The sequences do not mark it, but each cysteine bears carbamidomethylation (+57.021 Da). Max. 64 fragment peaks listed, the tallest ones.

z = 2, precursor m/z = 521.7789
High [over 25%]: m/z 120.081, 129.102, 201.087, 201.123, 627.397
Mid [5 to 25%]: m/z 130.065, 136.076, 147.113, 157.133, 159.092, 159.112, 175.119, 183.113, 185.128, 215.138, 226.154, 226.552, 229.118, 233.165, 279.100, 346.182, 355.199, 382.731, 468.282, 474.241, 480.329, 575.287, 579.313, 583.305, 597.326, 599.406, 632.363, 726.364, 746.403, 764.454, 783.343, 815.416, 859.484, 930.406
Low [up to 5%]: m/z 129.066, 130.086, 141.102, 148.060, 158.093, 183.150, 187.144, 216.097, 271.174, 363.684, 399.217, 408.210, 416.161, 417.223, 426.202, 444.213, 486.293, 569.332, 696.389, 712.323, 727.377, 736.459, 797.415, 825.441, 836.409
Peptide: RIPIFHME, 90%
Elemental formula: C48H75N13O11S | Calculated mass: 1041.5430 Da | Mass error: +0.3 ppm | Matched intensity: 19% | Backbone bonds with an ion: 4 of 7 | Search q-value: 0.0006 | Source protein: UDP-N-acetylglucosamine 2-epimerase (Ferpe_0106, H9U9S5) | Location: 113-120 | Precursor neutral mass: 1041.543 Da | Peptide ends: one end was not made by the enzyme
Annotation: 120.081 (Imm-F), 148.060 (y1), 279.100 (y2), 382.731 (b6^2), 416.161 (y3), 480.329 (b4), 599.406 (a5), 627.397 (b5), 736.459 (a6), 764.454 (b6)

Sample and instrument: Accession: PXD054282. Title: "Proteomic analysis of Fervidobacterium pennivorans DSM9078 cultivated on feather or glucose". Sample source (organism): Fervidobacterium pennivorans DSM 9078. Recorded for this sample: strain: DSM 9078; genome: CP003260. The digestion used trypsin. What were the spectra measured on? Orbitrap Exploris 480.